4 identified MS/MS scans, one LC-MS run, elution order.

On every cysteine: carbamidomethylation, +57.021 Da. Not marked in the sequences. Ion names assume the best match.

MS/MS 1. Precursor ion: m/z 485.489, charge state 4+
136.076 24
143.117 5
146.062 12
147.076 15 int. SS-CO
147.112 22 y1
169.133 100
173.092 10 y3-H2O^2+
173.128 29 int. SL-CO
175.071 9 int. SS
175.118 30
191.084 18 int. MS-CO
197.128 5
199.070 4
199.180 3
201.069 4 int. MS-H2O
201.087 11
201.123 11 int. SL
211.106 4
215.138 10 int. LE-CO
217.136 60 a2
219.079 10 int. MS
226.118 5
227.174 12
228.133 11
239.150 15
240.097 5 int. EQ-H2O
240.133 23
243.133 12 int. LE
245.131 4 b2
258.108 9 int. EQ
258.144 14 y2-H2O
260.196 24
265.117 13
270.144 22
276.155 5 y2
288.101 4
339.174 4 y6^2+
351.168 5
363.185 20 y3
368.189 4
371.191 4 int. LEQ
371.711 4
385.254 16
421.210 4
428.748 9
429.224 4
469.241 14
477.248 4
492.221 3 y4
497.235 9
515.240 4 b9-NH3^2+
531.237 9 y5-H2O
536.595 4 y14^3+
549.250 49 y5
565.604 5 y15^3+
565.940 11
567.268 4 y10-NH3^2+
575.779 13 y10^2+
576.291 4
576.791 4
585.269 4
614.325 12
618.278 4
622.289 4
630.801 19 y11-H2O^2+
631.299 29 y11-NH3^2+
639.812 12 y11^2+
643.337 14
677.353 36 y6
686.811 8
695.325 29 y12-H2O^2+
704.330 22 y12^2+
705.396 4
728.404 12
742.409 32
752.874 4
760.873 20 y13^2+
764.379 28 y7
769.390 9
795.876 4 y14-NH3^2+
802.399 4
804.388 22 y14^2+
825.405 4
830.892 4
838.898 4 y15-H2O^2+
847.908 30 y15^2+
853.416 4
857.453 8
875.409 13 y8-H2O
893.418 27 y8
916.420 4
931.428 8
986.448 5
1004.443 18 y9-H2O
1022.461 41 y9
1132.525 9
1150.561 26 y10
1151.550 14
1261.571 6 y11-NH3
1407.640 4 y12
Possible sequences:
1. IMSSLEQKEESKGESEK: near certain
Mods: none
Elemental formula: C79H135N21O33S
Share of listed intensity explained: 56%
Cleavages seen: 15 of 16
Residues the ladder does not order: I1-M2

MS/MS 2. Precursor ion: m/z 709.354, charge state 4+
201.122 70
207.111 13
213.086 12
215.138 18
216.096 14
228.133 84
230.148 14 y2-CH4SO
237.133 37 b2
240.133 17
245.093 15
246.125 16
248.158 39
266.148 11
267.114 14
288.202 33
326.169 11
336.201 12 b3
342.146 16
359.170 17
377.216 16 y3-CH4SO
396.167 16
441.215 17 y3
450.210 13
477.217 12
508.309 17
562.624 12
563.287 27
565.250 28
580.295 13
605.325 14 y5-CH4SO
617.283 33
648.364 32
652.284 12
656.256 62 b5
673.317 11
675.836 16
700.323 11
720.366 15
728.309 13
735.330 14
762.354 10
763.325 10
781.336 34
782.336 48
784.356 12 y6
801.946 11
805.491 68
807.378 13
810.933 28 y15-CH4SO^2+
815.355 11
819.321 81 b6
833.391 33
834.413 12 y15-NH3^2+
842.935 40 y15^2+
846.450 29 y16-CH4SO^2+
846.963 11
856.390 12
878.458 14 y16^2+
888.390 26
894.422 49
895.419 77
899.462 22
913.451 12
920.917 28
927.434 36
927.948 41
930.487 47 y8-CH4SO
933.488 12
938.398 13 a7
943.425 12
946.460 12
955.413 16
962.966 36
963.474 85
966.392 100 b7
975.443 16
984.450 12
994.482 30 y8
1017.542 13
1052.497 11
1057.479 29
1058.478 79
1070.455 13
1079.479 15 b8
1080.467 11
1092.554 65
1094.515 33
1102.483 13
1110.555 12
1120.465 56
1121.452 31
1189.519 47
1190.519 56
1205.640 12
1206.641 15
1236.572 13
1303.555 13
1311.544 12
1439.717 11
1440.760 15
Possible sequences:
1. VHVCCYFIAPTGHGLKPLDVEFM[+15.9949]K: very likely
Mods: oxidation on M23
Elemental formula: C129H196N32O34S3
Share of listed intensity explained: 23%
Cleavages seen: 10 of 23
Residues the ladder does not order: V1-H2, P10-K16, P17-L18, D19-E21, F22-K24

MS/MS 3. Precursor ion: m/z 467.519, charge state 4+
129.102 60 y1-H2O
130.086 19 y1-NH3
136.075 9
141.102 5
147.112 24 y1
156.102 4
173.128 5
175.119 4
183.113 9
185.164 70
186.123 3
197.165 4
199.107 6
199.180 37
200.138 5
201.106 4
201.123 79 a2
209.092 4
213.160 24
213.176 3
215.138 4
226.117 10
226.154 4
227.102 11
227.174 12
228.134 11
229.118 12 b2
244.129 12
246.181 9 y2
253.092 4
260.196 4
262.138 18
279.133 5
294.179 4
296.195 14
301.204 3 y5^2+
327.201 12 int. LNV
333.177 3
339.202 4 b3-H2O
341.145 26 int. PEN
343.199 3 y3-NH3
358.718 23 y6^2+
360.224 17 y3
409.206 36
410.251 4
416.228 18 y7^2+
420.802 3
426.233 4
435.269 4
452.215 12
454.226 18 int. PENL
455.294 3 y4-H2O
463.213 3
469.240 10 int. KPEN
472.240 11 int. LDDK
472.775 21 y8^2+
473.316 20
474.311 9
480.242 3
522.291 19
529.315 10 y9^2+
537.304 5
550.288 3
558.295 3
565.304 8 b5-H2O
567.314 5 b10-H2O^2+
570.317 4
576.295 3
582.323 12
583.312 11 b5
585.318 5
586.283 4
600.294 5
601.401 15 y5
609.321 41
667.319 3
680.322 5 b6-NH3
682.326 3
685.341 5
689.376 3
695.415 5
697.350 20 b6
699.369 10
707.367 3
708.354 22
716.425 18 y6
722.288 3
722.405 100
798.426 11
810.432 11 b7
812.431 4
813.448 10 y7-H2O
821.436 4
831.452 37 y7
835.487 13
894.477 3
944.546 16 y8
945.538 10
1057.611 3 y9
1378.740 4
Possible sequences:
1. DLKPENLLLDDKLNVK: near certain
Mods: none
Elemental formula: C83H143N21O27
Share of listed intensity explained: 43%
Cleavages seen: 11 of 15
Residues the ladder does not order: D1-L2, K3-E5, K12-L13

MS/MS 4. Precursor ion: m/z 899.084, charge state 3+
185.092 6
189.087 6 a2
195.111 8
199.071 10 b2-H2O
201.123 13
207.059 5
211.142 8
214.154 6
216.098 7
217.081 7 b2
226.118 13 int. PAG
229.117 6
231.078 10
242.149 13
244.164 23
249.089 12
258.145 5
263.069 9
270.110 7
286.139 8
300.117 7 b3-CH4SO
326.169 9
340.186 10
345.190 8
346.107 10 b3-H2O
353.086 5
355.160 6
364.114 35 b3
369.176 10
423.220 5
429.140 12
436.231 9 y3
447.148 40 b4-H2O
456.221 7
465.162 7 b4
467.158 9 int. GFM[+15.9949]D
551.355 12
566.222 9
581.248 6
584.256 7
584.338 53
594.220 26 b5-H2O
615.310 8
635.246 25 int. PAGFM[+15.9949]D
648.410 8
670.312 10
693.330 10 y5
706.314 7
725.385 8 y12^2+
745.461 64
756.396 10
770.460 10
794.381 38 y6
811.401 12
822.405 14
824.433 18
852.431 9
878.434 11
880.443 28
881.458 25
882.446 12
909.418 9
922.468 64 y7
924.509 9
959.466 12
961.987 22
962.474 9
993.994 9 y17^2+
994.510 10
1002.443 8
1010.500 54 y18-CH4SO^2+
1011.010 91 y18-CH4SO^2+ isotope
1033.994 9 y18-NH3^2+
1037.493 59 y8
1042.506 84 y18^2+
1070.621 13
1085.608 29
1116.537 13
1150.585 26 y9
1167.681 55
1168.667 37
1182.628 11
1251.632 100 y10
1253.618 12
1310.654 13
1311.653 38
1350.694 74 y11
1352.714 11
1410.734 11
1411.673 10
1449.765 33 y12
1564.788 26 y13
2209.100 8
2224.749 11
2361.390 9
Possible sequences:
1. TDM[+15.9949]TFPAGFM[+15.9949]DVVTIDKTQENFR: near certain
Mods: oxidation on M3 and oxidation on M10
Elemental formula: C117H179N29O40S2
Share of listed intensity explained: 49%
Cleavages seen: 15 of 22
Residues the ladder does not order: T1-D2, A7-M10, Q19-E20, N21-R23

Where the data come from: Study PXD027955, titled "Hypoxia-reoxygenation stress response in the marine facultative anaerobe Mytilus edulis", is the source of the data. This one is from Mytilus edulis. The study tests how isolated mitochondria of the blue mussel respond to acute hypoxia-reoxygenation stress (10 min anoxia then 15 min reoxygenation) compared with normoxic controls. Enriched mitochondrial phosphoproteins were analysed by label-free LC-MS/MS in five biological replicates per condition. Digestion: trypsin. Mass spectrometer: Q Exactive.